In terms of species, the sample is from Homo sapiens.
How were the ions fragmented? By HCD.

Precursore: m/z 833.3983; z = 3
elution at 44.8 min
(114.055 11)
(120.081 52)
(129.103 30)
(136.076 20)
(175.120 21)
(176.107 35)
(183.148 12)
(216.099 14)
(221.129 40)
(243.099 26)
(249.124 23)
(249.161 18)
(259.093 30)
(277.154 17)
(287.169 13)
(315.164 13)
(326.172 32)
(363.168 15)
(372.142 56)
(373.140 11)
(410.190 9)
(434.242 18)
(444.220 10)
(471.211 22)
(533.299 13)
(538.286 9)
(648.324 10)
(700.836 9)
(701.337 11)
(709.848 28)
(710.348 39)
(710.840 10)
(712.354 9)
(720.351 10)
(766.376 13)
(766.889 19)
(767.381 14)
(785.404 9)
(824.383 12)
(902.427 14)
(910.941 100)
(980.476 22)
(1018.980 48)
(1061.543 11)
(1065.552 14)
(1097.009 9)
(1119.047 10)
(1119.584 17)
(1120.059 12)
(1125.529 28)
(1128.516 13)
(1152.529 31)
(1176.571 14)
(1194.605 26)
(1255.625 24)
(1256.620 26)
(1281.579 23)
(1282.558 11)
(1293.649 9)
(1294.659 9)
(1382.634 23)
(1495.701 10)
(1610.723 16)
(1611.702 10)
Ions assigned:
| m/z | ion |
|---|---|
| 120.081 | imm(F) |
| 175.120 | y1 |
| 216.099 | int(TGG) |
| 221.129 | a2 |
| 249.124 | b2 |
| 315.164 | int(TGGV) |
| 326.172 | int(PID) |
| 363.168 | b4 |
| 444.220 | b5-H2O |
| 533.299 | y4 |
| 648.324 | y5 |
| 902.427 | y16-NH3 2+ |
| 910.941 | y16 2+ |
| 980.476 | y8 |
| 1018.980 | y18 2+ |
| 1097.009 | y20 2+ |
| 1125.529 | y21 2+ |
| 1152.529 | y10 |
| 1281.579 | y11 |
| 1382.634 | y12 |
| 1495.701 | y13 |
| 1610.723 | y14 |
Possible sequences: {"FTGGVSEPIDLTEGDFANDETKR": 0.99}
PTMs: none; Formula: C107H164N28O41; Monoisotopic mass: 2497.1609 Da; Precursor error: +4.9 ppm; Share of listed intensity explained: 44%; Source protein: Calpain-5 (CAPN5, O15484); Residues: 189-211; Measured neutral mass: 2497.173 Da; Stretches of unproven order: F1-T2, S6-E7, P8-I9, G14-D15, F16-N18, E20-K22